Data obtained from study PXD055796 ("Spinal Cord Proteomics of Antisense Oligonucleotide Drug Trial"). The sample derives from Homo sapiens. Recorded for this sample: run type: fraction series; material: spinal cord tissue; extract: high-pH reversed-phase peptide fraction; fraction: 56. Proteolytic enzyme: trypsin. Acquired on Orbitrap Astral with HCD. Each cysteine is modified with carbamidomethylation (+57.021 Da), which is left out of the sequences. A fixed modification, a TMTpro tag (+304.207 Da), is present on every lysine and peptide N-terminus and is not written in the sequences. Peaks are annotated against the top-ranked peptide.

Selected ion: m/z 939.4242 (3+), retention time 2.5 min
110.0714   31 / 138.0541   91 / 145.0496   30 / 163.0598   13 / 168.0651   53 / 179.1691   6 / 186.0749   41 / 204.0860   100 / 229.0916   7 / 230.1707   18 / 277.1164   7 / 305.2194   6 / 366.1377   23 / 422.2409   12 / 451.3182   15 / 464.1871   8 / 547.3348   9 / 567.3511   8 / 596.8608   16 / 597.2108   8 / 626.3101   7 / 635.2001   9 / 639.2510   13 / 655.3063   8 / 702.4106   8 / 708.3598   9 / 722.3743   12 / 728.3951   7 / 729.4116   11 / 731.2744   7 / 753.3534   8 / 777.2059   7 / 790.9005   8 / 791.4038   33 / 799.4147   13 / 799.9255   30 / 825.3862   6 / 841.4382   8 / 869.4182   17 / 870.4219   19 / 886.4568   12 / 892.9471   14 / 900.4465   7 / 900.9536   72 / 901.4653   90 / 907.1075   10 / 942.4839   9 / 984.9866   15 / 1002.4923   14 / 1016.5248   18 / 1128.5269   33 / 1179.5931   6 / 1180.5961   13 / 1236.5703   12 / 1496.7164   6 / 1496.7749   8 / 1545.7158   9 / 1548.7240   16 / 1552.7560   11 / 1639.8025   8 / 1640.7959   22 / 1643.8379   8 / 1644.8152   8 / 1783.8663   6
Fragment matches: {"451.3182": "y1+", "729.4116": "y3+", "1016.5248": "y6+", "1179.5931": "y7+", "869.4182": "b5+", "841.4382": "a5+", "138.0541": "ox HexNAc fragment", "168.0651": "ox HexNAc-2H2O", "186.0749": "ox HexNAc-H2O", "204.0860": "ox HexNAc", "366.1377": "ox HexHexNAc", "799.4147": "Y0++", "900.9536": "Y1++", "1002.4923": "Y2++", "870.4219": "b5+ iso1", "1180.5961": "y7+ iso1"}
Best candidate: N(HexNAc2Hex5)YTADYDK isolated at M+2 - very likely, 90%
PTMs: an N-glycan of composition HexNAc2Hex5 on N1 | Elemental formula: C105[13C]14H186N14[15N]4O58 | Calculated mass: 2813.2509 Da | Bonds covered: 4 of 7 | Neutral mass: 2815.251 Da (M+2 peak)